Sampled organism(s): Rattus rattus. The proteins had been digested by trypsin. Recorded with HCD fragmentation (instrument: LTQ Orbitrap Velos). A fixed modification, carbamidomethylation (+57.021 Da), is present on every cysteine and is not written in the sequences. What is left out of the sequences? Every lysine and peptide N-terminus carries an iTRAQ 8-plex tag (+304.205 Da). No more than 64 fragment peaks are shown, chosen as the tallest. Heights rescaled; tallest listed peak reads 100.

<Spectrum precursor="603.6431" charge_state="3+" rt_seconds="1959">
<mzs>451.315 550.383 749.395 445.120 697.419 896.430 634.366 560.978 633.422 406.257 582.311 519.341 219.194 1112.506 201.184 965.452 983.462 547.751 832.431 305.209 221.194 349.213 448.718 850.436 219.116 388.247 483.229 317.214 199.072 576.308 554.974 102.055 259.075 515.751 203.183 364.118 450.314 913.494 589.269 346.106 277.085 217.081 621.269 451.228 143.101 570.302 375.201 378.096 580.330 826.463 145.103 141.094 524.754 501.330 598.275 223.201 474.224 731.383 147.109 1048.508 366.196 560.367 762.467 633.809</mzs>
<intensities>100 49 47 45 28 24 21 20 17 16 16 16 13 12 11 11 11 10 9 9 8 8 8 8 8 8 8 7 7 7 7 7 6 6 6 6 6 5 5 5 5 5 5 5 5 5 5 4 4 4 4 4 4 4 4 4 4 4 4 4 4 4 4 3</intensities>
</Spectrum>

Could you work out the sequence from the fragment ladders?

Precursor (3+) at m/z 603.6431: neutral mass 1807.907 Da.

y ladder (C-terminus first), start = water + proton (19.018):
y1 451.315: +432.297 = K(+304.21)
y2 550.383: +99.068 = V
y3 697.419: +147.036 = M(+15.99)
y4 826.463: +129.044 = E
y5 913.494: +87.031 = S
MH+ exceeds the last y ion by 895.42, corresponding to a gap, left open

b series, N-terminal residue first, counted from a proton (1.007):
b1 406.257: +405.250 = T with the terminal +304.21
b2 519.341: +113.084 = L/I
b3 634.366: +115.025 = D
b4 749.395: +115.029 = D
b5 896.430: +147.035 = M(+15.99)
b6 983.462: +87.032 = S
b7 1112.506: +129.044 = E
Whole peptide (MH+, less water) minus the last b ion: 678.40 = a gap, left open

The spectrum is assigned to TLDDM[Oxidation]SEM[Oxidation]VK, calculated mass 1807.916 Da. These steps cannot tell L from I.

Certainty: 0.99
Explained peaks: {"immonium E": 102.055, "internal SE-H2O": 199.072, "internal SE": 217.081, "internal EM[Oxidation]-H2O": 259.075, "internal EM[Oxidation]": 277.085, "tag ion": 305.209, "y3-CH4SO++": 317.214, "internal M[Oxidation]SE-H2O": 346.106, "y3++": 349.213, "internal M[Oxidation]SE": 364.118, "internal DDM[Oxidation]": 378.096, "b1+": 406.257, "y1+": 451.315, "b2-H2O+": 501.330, "b2+": 519.341, "y2+": 550.383, "p-CH4SO+++": 582.311, "y3-CH4SO+": 633.422, "b3+": 634.366, "y3+": 697.419, "b4-H2O+": 731.383, "b4+": 749.395, "y4-CH4SO+": 762.467, "y4+": 826.463, "b5-CH4SO+": 832.431, "b5+": 896.430, "y5+": 913.494, "b6-H2O+": 965.452, "b6+": 983.462, "b7-CH4SO+": 1048.508, "b7+": 1112.506}